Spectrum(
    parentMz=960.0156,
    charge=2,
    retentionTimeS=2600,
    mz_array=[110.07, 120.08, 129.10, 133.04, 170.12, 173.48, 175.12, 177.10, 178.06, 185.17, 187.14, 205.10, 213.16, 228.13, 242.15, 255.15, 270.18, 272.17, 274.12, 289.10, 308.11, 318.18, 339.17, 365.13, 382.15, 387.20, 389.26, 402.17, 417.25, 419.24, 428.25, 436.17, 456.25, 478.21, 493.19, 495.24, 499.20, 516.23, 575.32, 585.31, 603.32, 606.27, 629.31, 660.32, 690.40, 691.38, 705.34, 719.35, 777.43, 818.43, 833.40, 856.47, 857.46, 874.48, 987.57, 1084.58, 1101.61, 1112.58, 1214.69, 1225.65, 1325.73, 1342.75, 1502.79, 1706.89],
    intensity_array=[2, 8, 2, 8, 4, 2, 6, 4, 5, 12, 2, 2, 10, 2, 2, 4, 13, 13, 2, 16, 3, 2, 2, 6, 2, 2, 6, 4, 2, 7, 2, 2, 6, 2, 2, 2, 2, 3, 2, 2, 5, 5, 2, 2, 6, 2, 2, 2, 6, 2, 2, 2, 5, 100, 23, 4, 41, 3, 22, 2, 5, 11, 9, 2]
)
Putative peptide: VLGFC(cam)QLNLPSGK(hib)FPR, probable
Mods: carbamidomethylation on C5 and hydroxyisobutyrylation on K13
Chemical formula: C88H139N23O23S
Explained intensity: 87%
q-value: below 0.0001
Protein: Sodium/potassium-transporting ATPase subunit alpha-2 (Atp1a2, Q6PIE5)
Species: Mus musculus
Observed mass: 1918.017 Da
Peak annotations: y7 = 874.48, y9 = 1101.61, y8 = 987.57, y10 = 1214.69, internal-C(cam)Q = 289.10, b3 = 270.18, y2 = 272.17, a2 = 185.17, y11 = 1342.75, b2 = 213.16, y12 = 1502.79, imm(C(cam)) = 133.04, imm(F) = 120.08, y3 = 419.24, internal-GFC(cam) = 365.13, y6 = 777.43, internal-PSGK(hib) = 456.25, y1 = 175.12, y5 = 690.40, a4 = 389.26, internal-PSGK(hib)F = 603.32, y7-NH3 = 857.46, y11-NH3 = 1325.73, y2-NH3 = 255.15, internal-GF-CO = 177.10, y9-NH3 = 1084.58, internal-FC(cam) = 308.11, internal-C(cam)QLN = 516.23, internal-FC(cam)Q = 436.17, internal-GF = 205.10, internal-GFC(cam)Q = 493.19, y7-H2O = 856.47, internal-LGF = 318.18, internal-QL = 242.15, b4 = 417.25, b6 = 705.34, b7 = 818.43, internal-LGFC(cam) = 478.21, internal-LN = 228.13

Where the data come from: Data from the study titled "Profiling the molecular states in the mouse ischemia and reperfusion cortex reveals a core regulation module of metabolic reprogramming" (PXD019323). The sample was obtained from Mus musculus. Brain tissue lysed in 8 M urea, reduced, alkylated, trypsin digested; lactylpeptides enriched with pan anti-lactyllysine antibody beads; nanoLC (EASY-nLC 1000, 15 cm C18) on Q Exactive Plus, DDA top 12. The enzyme used for digestion was trypsin. Measured on Q Exactive Plus (HCD).